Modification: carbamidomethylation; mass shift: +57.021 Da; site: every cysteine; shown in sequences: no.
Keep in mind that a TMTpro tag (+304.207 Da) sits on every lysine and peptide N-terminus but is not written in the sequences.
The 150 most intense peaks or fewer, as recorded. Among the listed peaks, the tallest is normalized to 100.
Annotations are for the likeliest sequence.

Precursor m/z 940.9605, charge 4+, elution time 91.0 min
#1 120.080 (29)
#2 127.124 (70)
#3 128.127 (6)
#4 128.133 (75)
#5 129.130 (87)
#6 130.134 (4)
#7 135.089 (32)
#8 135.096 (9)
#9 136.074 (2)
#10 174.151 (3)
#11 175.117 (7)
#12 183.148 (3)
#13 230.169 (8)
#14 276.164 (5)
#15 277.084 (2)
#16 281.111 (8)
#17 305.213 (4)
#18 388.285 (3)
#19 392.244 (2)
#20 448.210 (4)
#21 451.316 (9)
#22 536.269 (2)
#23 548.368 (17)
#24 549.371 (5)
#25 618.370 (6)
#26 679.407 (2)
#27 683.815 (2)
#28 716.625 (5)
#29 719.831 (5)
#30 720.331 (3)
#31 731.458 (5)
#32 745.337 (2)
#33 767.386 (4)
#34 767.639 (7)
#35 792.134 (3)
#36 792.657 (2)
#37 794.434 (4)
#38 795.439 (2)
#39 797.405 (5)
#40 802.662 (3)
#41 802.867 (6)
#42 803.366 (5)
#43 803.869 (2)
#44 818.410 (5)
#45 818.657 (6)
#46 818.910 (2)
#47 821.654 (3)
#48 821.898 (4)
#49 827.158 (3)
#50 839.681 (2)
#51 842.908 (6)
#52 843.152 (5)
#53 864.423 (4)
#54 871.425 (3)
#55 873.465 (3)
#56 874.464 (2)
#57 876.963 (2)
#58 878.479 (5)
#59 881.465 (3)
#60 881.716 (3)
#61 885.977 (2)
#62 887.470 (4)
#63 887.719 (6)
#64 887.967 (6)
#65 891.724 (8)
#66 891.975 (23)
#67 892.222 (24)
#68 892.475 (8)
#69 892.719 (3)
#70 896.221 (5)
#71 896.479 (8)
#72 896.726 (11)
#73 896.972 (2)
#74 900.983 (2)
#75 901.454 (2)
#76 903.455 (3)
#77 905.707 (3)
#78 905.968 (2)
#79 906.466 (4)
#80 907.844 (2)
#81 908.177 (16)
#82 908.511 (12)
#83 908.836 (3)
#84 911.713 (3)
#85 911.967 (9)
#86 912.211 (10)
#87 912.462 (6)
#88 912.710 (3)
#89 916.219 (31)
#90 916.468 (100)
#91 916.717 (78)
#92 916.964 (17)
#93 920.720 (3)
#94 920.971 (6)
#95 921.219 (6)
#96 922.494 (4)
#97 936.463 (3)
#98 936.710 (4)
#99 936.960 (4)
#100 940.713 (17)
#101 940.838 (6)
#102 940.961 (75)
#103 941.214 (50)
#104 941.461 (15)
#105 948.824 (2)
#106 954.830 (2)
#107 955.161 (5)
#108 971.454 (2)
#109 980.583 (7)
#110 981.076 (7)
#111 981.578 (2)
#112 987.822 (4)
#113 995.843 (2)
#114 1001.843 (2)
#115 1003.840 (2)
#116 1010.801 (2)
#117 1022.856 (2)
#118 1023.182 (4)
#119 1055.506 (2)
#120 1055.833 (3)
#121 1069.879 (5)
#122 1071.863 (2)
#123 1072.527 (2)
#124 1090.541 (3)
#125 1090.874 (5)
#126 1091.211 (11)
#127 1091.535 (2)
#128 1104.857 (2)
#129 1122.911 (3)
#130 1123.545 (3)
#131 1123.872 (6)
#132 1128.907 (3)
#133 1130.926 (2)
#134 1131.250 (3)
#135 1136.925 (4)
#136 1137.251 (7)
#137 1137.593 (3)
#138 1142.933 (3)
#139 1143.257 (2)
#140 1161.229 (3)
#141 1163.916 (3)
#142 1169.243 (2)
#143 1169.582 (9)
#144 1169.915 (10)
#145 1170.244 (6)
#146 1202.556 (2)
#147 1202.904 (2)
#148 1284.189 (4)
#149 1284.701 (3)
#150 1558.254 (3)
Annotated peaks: 175.117 is y1; 448.210 is y4; 745.337 is y7; 719.831 is y13²⁺; 618.370 is b3; 731.458 is b4; 971.454 is y9-NH3; 802.867 is y15-H3PO4²⁺; 980.583 is b16-H3PO4²⁺; 916.219 is p-H3PO4⁴⁺; 936.463 is p-NH3⁴⁺; 940.713 is p⁴⁺; 305.213 is cleaved tag; 127.124 is reporter ion; 128.127 is reporter ion; 128.133 is reporter ion; 129.130 is reporter ion; 130.134 is reporter ion; 720.331 is y13²⁺+i; 803.366 is y15-H3PO4²⁺+i; 803.869 is y15-H3PO4²⁺+2i; 916.468 is p-H3PO4⁴⁺+i; 916.717 is p-H3PO4⁴⁺+2i; 916.964 is p-H3PO4⁴⁺+3i; 936.710 is p-NH3⁴⁺+i; 936.960 is p-NH3⁴⁺+2i; 940.961 is p⁴⁺+i; 941.214 is p⁴⁺+2i; 941.461 is p⁴⁺+3i; 981.076 is b16-H3PO4²⁺+i; 981.578 is b16-H3PO4²⁺+2i
Leading candidate: ALELPLAASSIPRPRT(ph)PS(ph)PESHRSPAEGSER at M+1
Probability: 25%
Other contenders: ALELPLAAS(ph)SIPRPRTPS(ph)PESHRSPAEGSER at M+1, probability 15%; ALELPLAASS(ph)IPRPRTPS(ph)PESHRSPAEGSER at M+1, probability 10%
The peaks do not settle the modification site.

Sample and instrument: Species in the dataset: Homo sapiens and Bos taurus. Conditions of this sample: strain: Expi293; material: cell line tryptic peptides; treatment: pooled quench conditions; extract: phosphopeptide enriched (Zr IMAC); pooled channels: Tris, hydroxylamine, methylamine quench. Proteins were proteolysed with trypsin. Tandem mass spectra were obtained on Orbitrap Ascend by means of HCD fragmentation.